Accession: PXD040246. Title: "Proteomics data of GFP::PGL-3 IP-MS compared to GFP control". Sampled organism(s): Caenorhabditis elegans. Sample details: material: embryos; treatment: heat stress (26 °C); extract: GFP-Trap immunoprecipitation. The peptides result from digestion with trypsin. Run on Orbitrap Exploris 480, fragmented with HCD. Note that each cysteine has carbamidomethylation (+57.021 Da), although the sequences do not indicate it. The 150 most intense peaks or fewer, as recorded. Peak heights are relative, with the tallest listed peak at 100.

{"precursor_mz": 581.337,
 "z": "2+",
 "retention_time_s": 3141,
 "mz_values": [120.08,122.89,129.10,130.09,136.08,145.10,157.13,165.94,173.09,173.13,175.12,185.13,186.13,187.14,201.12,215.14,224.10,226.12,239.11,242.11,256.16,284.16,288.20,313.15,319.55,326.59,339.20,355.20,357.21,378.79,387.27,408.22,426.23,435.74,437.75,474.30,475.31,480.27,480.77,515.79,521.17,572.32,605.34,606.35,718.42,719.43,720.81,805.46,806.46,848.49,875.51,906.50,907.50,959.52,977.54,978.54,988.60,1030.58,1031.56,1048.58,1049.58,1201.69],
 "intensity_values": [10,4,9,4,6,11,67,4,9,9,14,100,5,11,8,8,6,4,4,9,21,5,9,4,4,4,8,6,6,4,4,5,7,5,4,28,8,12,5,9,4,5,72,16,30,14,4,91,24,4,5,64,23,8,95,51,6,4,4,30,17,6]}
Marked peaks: {"175.12": "y1", "288.20": "y2", "387.27": "y3", "474.30": "y4", "605.34": "y5", "718.42": "y6", "805.46": "y7", "906.50": "y8", "977.54": "y9", "1048.58": "y10", "185.13": "b2", "256.16": "b3", "357.21": "b4", "959.52": "y9-H2O", "480.27": "y9-H2O(2+)", "1030.58": "y10-H2O", "1031.56": "y10-NH3", "515.79": "y10-H2O(2+)", "339.20": "b4-H2O", "426.23": "b5-H2O", "157.13": "a2", "145.10": "AT-CO internal", "173.09": "AT internal", "173.13": "SL-CO internal", "201.12": "SL internal", "186.13": "b2+i", "480.77": "y9-H2O(2+)+i", "606.35": "y5+i", "719.43": "y6+i", "806.46": "y7+i", "907.50": "y8+i", "978.54": "y9+i", "1049.58": "y10+i"}
Best match: LAATSLMSVLR
Confidence: high, 99%
PTMs: none; Molecular formula: C50H92N14O15S; Calculated mass: 1160.6587 Da; Intensity explained: 84%; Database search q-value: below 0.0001; Source protein: Monensin-resistant homolog 2 (mon-2, Q19338); Residues: 1394-1404; Organism: Caenorhabditis elegans